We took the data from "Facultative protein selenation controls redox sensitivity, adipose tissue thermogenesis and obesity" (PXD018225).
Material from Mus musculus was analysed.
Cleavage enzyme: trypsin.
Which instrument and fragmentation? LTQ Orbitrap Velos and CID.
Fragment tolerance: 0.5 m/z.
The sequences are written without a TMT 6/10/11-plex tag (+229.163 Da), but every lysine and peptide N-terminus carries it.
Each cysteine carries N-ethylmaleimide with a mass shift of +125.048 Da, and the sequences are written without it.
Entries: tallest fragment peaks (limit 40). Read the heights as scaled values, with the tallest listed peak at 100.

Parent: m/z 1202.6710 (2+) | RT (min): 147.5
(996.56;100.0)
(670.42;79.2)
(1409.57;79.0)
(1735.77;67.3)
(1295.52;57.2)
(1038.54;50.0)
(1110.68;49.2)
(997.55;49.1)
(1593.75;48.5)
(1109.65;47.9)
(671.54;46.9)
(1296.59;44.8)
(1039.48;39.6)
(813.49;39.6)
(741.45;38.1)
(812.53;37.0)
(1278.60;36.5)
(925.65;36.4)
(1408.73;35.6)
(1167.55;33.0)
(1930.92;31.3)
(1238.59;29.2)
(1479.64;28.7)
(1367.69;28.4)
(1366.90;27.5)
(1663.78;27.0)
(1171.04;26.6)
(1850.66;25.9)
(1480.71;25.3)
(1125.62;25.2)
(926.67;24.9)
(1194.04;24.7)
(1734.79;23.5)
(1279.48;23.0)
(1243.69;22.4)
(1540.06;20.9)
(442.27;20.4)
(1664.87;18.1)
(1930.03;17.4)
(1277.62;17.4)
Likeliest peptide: LVLDAALALQEYGCDVK - confident, 99%
PTMs: only the fixed ones | Elemental formula: C103[13C]8H180N22[15N]2O32S | Monoisotopic mass: 2403.3125 Da | Share of listed intensity explained: 61% | Backbone bonds with an ion: 10 of 16 | Protein: Alpha-1,3/1,6-mannosyltransferase ALG2 (Alg2, Q9DBE8) | Position in protein: 32-48 | Organism: Mus musculus | Observed mass: 2403.327 Da | Stretches of unproven order: L1-V2, L3-D4, Y12-D15, V16-K17
Explained peaks: y(6) (1038.54) | y(7) (1167.55) | y(8) (1295.52) | y(9) (1408.73) | y(10) (1479.64) | y(12) (1663.78) | y(13) (1734.79) | b(2) (442.27) | b(4) (670.42) | b(5) (741.45) | b(6) (812.53) | b(8) (996.56) | b(9) (1109.65) | b(11) (1366.90) | b(15) (1930.03) | y(8)-18 (1277.62) | y(8)-17 (1278.60) | b(7) or y(14)^2 (925.65) | b(8) iso1 (997.55) | y(6) iso1 (1039.48) | y(8)-17 iso1 (1279.48) | y(8) iso1 (1296.59) | y(10) iso1 (1480.71) | y(12) iso1 (1664.87)